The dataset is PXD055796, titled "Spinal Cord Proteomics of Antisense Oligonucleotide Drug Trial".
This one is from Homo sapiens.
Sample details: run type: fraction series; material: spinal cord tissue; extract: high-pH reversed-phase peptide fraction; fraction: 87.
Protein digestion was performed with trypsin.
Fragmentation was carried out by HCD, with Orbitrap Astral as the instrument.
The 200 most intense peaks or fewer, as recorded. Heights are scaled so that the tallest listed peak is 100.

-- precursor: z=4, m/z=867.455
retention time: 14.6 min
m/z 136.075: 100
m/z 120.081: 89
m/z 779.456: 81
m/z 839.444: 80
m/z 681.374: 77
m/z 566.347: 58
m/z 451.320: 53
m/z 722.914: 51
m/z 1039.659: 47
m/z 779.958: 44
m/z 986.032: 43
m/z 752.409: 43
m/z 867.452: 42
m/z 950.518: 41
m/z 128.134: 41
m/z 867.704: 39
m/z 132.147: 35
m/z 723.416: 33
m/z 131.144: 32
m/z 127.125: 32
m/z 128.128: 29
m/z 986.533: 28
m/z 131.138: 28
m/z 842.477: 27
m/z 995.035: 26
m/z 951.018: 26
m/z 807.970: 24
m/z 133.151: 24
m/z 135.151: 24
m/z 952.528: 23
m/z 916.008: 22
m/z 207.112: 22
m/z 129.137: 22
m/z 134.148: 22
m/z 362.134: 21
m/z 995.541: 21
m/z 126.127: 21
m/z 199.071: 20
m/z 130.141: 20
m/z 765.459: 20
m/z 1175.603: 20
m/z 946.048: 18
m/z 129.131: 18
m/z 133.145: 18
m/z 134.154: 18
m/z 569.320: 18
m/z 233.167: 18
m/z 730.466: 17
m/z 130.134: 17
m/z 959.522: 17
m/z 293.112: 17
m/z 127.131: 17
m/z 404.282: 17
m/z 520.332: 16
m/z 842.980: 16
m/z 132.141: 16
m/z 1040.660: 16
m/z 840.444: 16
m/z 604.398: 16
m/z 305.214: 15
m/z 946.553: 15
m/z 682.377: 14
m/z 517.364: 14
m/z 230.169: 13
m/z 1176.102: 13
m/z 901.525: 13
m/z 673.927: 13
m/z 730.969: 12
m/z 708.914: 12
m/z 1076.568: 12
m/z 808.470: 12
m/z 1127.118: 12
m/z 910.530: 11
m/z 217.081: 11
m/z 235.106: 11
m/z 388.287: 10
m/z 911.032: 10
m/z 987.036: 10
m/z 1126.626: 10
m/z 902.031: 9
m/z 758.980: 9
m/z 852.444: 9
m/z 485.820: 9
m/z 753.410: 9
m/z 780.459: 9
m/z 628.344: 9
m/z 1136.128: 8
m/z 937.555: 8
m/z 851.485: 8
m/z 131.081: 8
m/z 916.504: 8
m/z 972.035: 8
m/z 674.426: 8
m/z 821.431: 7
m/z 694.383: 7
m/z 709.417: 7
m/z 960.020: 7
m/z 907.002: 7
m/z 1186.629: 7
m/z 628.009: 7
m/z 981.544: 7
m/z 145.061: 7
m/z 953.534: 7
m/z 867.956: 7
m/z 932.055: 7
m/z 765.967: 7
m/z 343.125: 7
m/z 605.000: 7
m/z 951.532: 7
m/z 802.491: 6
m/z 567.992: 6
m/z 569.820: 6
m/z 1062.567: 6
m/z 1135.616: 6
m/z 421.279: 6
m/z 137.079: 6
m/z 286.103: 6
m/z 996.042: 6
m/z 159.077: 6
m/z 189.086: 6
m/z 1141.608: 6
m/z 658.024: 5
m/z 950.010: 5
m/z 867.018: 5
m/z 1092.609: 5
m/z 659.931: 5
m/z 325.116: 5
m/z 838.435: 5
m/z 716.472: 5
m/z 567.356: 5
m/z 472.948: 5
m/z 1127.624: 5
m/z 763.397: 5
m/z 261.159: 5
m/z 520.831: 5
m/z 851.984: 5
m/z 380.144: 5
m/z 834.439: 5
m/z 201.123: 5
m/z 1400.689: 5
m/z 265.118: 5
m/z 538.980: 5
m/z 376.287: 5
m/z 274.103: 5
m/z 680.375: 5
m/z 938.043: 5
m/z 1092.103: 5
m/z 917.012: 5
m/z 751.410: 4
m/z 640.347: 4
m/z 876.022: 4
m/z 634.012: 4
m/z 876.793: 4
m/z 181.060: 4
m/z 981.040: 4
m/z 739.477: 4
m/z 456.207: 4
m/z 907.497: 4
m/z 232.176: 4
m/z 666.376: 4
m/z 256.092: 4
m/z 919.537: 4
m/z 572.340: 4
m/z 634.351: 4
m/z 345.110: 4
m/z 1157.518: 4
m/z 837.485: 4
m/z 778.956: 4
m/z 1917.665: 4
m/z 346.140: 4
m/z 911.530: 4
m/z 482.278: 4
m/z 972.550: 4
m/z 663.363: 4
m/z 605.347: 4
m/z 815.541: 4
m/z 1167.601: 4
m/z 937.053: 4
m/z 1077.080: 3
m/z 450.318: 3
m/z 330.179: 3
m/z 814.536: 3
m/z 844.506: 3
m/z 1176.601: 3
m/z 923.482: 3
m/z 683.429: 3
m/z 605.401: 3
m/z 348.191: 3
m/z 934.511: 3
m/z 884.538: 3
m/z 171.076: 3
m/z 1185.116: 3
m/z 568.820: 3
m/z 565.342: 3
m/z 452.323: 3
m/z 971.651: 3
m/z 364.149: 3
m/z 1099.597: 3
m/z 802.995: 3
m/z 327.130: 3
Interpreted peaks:
120.081	F immonium
126.127	reporter ion
127.125	reporter ion
127.131	reporter ion
128.128	reporter ion
128.134	reporter ion
129.131	reporter ion
129.137	reporter ion
130.134	reporter ion
130.141	reporter ion
131.081	int. SA-CO
131.138	reporter ion
131.144	reporter ion
132.141	reporter ion
132.147	reporter ion
133.145	reporter ion
133.151	reporter ion
134.148	reporter ion
134.154	reporter ion
135.151	reporter ion
136.075	Y immonium
137.079	Y immonium 13C
145.061	int. GS
159.077	int. SA
189.086	int. SE-CO
199.071	int. SE-H2O
201.123	int. LS
207.112	int. AY-CO
217.081	int. SE
233.167	int. FL-CO
235.106	int. AY
256.092	int. GSE-H2O
261.159	int. FL
265.118	int. YE-CO
274.103	int. GSE
293.112	int. YE
305.214	tag ion
330.179	int. SFL-H2O
346.140	int. AYE-H2O
348.191	int. SFL
362.134	int. YES-H2O
364.149	int. AYE
376.287	a1
380.144	int. YES
404.282	b1
421.279	int. PPLI
451.320	y1
452.323	y1 13C
485.820	b6²⁺
517.364	b2
520.332	b7-H3PO4²⁺
520.831	b7-H3PO4²⁺ 13C
566.347	y2
567.356	y2 13C
569.320	b7²⁺
569.820	b7²⁺ 13C
604.398	b3
605.401	b3 13C
663.363	y3-H2O
666.376	b9²⁺
673.927	b10-H3PO4²⁺
674.426	b10-H3PO4²⁺ 13C
681.374	y3
682.377	y3 13C
722.914	b10²⁺
723.416	b10²⁺ 13C
730.466	b11-H3PO4²⁺
730.969	b11-H3PO4²⁺ 13C
752.409	y4
753.410	y4 13C
758.980	b12-H3PO4²⁺
779.456	b11²⁺
779.958	b11²⁺ 13C
780.459	b11²⁺ 13C2
802.491	b13-H3PO4²⁺
802.995	b13-H3PO4²⁺ 13C
807.970	b12²⁺
808.470	b12²⁺ 13C
814.536	b5
815.541	b5 13C
821.431	y5-H2O
839.444	y5
840.444	y5 13C
842.477	b13-H2O²⁺
842.980	b13-H2O²⁺ 13C
851.485	b13²⁺
851.984	b13²⁺ 13C
867.452	parent⁴⁺
867.704	parent⁴⁺ 13C
867.956	parent⁴⁺ 13C2
907.002	b14-H2O²⁺
907.497	b14-H2O²⁺ 13C
910.530	b15-H3PO4²⁺
911.032	b15-H3PO4²⁺ 13C
911.530	b15-H3PO4²⁺ 13C2
916.008	b14²⁺
916.504	b14²⁺ 13C
917.012	b14²⁺ 13C2
934.511	y6-H2O
946.048	b16-H3PO4²⁺
946.553	b16-H3PO4²⁺ 13C
950.518	b15-H2O²⁺
951.018	b15-H2O²⁺ 13C
952.528	y6
953.534	y6 13C
959.522	b15²⁺
960.020	b15²⁺ 13C
986.032	b16-H2O²⁺
986.533	b16-H2O²⁺ 13C
987.036	b16-H2O²⁺ 13C2
995.035	b16²⁺
995.541	b16²⁺ 13C
996.042	b16²⁺ 13C2
1039.659	b7-H3PO4
1040.660	b7-H3PO4 13C
1076.568	b17²⁺
1092.103	b18-H3PO4²⁺
1092.609	b18-H3PO4²⁺ 13C
1099.597	y7
1135.616	b19-H3PO4²⁺
1136.128	b19-H3PO4²⁺ 13C
1175.603	b19-H2O²⁺
1176.102	b19-H2O²⁺ 13C
1176.601	b19-H2O²⁺ 13C2
1186.629	y8
Candidate peptides:
1. [TMTpro]-VLSPLRS[Phospho]PPLIGSESAYESFLSADDK[TMTpro] (confidence 95%)
Modifications: a TMTpro tag on the N-terminus, phosphorylation on S7 and a TMTpro tag on K26
Calculated monoisotopic mass: 3465.7930 Da
Matched intensity: 84%
Neutral mass: 3465.791 Da